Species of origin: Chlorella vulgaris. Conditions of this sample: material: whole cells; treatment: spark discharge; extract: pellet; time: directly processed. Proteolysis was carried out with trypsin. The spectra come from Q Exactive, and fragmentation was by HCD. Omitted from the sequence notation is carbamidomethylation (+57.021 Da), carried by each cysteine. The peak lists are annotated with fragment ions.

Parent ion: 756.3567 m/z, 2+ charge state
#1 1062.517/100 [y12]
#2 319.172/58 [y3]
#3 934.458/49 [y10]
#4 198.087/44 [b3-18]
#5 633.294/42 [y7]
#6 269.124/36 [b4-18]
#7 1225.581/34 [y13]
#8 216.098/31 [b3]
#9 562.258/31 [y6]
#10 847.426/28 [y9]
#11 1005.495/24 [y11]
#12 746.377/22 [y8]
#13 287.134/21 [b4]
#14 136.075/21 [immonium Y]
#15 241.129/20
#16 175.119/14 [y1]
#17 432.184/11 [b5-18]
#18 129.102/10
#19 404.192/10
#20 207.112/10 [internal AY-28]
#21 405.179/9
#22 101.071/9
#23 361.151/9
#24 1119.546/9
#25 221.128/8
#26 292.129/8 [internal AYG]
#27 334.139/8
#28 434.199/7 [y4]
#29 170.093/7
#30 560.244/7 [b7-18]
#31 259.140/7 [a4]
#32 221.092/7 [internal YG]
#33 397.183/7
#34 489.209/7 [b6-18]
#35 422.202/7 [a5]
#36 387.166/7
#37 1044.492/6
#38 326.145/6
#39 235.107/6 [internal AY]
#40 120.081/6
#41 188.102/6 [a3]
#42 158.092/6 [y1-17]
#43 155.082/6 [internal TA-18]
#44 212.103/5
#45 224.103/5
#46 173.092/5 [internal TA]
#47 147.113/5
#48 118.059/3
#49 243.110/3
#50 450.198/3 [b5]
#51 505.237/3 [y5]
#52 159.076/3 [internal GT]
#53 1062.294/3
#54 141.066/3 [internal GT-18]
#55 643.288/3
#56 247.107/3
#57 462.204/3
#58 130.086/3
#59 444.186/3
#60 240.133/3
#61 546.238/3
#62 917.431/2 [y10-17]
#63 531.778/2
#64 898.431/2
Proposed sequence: GGTAYGASTLAGADGSR [99%]
Modified residues: none
Formula: C61H98N20O25
Theoretical neutral mass: 1510.7012 Da
Error: -1.6 ppm
Bonds covered: 13 of 16
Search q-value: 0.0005
Source protein: NAD(P)H dehydrogenase (quinone) (D9Q98_006859, A0A9D4TIZ9)
Location: 160-176
Neutral mass: 1510.699 Da
Order not shown by the fragments: G1-T3, G15-S16